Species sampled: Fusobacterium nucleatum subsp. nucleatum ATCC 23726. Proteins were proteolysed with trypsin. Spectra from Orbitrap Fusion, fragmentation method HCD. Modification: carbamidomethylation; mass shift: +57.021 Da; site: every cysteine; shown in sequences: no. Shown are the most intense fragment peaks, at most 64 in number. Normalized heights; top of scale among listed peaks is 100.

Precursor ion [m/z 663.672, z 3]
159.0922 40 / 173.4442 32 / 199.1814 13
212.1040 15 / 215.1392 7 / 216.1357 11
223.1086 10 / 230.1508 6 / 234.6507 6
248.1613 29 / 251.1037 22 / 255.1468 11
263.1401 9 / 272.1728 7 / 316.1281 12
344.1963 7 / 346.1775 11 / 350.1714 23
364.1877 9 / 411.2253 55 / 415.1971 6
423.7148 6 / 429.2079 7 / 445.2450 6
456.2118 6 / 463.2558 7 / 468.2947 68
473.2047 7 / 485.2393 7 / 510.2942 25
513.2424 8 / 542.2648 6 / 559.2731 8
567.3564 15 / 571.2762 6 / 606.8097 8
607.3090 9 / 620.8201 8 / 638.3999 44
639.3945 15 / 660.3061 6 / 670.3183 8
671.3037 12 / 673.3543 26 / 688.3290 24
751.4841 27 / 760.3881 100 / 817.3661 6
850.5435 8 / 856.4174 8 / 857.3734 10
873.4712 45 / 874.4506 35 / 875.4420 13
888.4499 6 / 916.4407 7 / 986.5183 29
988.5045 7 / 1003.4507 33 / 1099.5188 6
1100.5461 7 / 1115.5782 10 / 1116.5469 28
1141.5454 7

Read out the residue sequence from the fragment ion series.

The uncharged mass of the precursor at m/z 663.672 (3+) is 1987.994 Da.

y-ion ladder, read starting at the C-terminus, from H2O plus a proton (19.018):
y2 248.1613: +229.1435 = a gap that may be K + T (this step gives no order)
y3 411.2253: +163.0640 = Y
y4 510.2942: +99.0689 = V
y5 673.3543: +163.0601 = Y
y6 760.3881: +87.0338 = S
y7 873.4712: +113.0831 = L/I
y9 1115.5782: +242.1070 = a gap that may be E + L/I, or N + Q (this step gives no order)
Delta mass, final y ion to intact peptide (MH+): 873.42 = a stretch that the mass alone does not identify

In the b series, reading runs from the N-terminus and begins at a proton (1.007):
b2 216.1357: +215.1284 = a gap that may be K + S (this step gives no order)
b3 344.1963: +128.0606 = Q
b4 445.2450: +101.0487 = T
b5 559.2731: +114.0281 = N
b6 688.3290: +129.0559 = E
b8 1003.4507: +315.1217 = a gap that may be E + W (this step gives no order)
b9 1116.5469: +113.0962 = L/I

Across the two ladders, b 688.3290 to the complement of y 1115.5782: 186.10 = W
Across the two ladders, b 1003.4507 to the complement of y 1115.5782: 129.02 = E

Reading, N- to C-terminus: [215.1284]QTNEWELLSYVY[229.1435] (unresolved stretches are given as masses). Any L could be I.

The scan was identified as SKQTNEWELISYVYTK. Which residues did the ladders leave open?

SK accounts for the 215.1284 gap (calc. 215.127).
TK accounts for the 229.1435 gap (calc. 229.143).
The peptide's calculated mass is 1987.989 Da.

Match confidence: almost certain
Peak identities: imm(W) (159.0922), b2 (216.1357), SY-CO internal (223.1086), y2-H2O (230.1508), y2 (248.1613), SY internal (251.1037), YV internal (263.1401), EW internal (316.1281), b3 (344.1963), ISY-H2O internal (346.1775), SYV internal (350.1714), ISY internal (364.1877), y3 (411.2253), b4 (445.2450), ISYV internal (463.2558), y4 (510.2942), b5-NH3 (542.2648), b5 (559.2731), b10-NH3²⁺ (606.8097), b10-NH3²⁺+i (607.3090), b6-H2O (670.3183), b6-NH3 (671.3037), y5 (673.3543), b6 (688.3290), y6 (760.3881), b7-NH3 (857.3734), y7 (873.4712), b8 (1003.4507), b9-NH3 (1099.5188), y9 (1115.5782), b9 (1116.5469)